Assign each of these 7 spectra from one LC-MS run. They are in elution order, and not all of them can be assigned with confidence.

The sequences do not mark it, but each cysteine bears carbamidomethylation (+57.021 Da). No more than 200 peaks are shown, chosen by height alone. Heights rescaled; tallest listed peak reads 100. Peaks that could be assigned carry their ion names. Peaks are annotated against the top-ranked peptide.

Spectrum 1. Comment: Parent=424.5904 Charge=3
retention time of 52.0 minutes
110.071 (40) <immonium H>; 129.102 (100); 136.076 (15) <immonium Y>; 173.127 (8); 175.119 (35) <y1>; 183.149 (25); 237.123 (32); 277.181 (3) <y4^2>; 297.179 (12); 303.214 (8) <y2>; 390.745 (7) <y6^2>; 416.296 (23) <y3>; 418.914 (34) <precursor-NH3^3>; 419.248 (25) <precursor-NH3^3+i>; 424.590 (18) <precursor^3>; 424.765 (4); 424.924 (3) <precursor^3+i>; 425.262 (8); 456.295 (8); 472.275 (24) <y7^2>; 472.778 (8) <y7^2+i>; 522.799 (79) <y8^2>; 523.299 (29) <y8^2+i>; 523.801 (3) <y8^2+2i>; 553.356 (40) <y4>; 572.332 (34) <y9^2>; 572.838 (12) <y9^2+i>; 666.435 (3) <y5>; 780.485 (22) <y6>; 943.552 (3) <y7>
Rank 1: KVTYNIHIKR (99%)

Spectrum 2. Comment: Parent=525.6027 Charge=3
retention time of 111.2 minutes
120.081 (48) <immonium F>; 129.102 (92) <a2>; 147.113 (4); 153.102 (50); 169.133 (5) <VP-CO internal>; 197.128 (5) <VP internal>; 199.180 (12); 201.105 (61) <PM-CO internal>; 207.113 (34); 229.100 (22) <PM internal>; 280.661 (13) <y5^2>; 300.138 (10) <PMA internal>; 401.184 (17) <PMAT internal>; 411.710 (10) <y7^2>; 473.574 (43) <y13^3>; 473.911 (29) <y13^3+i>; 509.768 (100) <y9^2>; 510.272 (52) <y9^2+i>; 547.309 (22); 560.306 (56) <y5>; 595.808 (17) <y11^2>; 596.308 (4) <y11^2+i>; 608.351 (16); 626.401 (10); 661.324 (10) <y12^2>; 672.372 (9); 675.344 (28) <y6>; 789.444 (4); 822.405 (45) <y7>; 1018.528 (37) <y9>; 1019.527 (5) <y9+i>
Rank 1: GVPMATPVFDGAKER (90%)

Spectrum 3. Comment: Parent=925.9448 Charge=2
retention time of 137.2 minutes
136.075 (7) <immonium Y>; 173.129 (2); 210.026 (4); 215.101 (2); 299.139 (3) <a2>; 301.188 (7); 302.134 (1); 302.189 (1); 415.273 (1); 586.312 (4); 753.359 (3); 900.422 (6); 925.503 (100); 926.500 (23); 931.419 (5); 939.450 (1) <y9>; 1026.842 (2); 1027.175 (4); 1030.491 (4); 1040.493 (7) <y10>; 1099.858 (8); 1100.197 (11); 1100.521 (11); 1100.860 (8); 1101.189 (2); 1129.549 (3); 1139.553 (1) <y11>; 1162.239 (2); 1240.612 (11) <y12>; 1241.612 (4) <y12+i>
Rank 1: YYNGITVTGEGDGTYLK (90%)

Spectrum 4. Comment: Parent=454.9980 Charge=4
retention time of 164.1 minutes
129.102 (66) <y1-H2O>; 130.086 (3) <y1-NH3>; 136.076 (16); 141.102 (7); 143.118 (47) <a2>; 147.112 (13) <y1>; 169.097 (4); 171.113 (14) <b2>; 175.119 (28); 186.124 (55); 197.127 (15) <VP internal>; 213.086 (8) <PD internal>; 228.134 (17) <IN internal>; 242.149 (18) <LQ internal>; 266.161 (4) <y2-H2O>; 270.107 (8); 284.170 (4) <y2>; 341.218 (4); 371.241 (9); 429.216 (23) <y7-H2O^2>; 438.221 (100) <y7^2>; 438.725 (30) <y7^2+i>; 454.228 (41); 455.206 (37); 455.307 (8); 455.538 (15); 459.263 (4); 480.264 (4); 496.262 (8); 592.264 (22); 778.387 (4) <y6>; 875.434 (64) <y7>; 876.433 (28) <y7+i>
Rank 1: GLLQGFINVPDEHLHK (90%)

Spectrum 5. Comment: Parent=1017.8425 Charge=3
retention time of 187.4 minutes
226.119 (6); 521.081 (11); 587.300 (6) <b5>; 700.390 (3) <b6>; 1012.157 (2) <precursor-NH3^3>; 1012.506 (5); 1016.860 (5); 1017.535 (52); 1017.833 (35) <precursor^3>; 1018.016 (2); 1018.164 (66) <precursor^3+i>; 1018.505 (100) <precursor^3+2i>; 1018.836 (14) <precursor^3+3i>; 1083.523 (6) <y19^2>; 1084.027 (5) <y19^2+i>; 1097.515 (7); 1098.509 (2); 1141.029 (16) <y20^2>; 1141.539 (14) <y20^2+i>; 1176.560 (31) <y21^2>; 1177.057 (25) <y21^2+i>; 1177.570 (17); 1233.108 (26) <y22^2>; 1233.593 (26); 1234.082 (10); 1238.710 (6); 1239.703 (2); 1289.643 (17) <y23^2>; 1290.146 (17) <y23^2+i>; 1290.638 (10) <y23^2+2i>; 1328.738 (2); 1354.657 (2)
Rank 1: DTEKLLADTANLAGDQADELREQIHER (60%)

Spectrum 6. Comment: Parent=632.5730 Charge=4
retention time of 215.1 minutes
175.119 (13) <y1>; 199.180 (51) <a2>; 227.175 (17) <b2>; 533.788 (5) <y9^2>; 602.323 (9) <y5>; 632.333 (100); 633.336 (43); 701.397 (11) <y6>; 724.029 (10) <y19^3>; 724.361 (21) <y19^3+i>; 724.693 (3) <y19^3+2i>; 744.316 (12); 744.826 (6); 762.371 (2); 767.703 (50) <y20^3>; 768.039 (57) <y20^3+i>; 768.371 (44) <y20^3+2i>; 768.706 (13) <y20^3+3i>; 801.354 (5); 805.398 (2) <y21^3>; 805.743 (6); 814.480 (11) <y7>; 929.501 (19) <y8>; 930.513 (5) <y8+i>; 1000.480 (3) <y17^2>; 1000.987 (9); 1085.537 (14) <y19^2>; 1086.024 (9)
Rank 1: ILMGLNDSNREAFHDLVNALER (90%)

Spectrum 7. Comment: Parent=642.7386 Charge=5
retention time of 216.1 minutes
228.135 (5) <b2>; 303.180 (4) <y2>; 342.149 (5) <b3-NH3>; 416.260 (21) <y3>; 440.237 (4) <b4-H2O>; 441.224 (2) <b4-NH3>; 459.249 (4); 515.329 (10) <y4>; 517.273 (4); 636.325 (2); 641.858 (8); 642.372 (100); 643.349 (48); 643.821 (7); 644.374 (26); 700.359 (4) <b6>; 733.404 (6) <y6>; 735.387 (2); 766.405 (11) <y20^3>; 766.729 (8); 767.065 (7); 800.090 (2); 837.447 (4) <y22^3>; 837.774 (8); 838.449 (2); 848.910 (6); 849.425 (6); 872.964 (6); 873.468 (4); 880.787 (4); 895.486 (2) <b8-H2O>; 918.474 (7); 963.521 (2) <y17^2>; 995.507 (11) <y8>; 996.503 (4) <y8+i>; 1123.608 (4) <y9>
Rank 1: QVMVLENVSFHHADGPLLVKDFSMVLQR (90%)

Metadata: Organism of origin: Pseudomonas putida KT2440. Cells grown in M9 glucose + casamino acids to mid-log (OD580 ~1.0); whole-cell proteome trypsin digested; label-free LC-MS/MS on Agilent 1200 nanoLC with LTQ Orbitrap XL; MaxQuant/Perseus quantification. The sample: strain: PaW85 (KT2440 isogenic); material: whole cells; genotype: truA deletion; medium: M9 glucose + casamino acids; time: mid-log phase. The enzyme used for digestion was trypsin. MS used: LTQ Orbitrap XL.